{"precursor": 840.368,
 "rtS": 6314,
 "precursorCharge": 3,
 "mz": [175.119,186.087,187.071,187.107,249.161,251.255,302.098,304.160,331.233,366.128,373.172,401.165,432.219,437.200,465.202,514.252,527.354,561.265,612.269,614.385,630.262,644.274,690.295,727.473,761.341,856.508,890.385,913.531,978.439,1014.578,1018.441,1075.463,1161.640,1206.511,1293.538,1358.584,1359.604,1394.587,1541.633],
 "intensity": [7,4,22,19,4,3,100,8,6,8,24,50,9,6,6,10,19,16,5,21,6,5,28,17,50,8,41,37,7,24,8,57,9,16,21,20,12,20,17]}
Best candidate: DADVIYSDVFTSMGQEAEEQER
Est. probability: 0.99
Modified residues: none | Monoisotopic mass: 2518.0806 Da | Bond coverage: 16 of 21 | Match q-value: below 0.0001 | From protein: Ornithine carbamoyltransferase (argF, P18186) | Residues: 223-244 | Precursor neutral mass: 2518.082 Da | Stretches of unproven order: D1-A2, Y6-V9, A17-E18
Peak assignments: 175.119 y1+; 304.160 y2+; 432.219 y3+; 561.265 y4+; 761.341 y6+; 890.385 y7+; 1018.441 y8+; 1075.463 y9+; 1206.511 y10+; 1293.538 y11+; 1394.587 y12+; 187.071 b2+; 302.098 b3+; 401.165 b4+; 514.252 b5+; 978.439 b9+; 373.172 a4+; 186.087 internal GQ; 366.128 internal YSD
Looks chimeric with: VGAQNMHFEESGAFTGEISPVALK/3 at m/z 840.41, with 331.233 y3+; 527.354 y5+; 614.385 y6+; 727.473 y7+; 856.508 y8+; 913.531 y9+; 1014.578 y10+; 1358.584 b13+

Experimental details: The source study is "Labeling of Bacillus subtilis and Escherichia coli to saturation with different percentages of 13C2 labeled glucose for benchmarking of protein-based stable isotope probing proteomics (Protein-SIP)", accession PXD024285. The study covers Escherichia coli and Bacillus subtilis subsp. subtilis 6051-HGW. Conditions of this sample: strain: ATCC 6051; material: cells; medium: Bacillus minimal medium with glucose; treatment: glucose-2-13C labeling; dose: 0% 13C2 glucose (natural abundance). Cleaved with trypsin. The instrument was Q Exactive Plus, and the fragmentation method was HCD.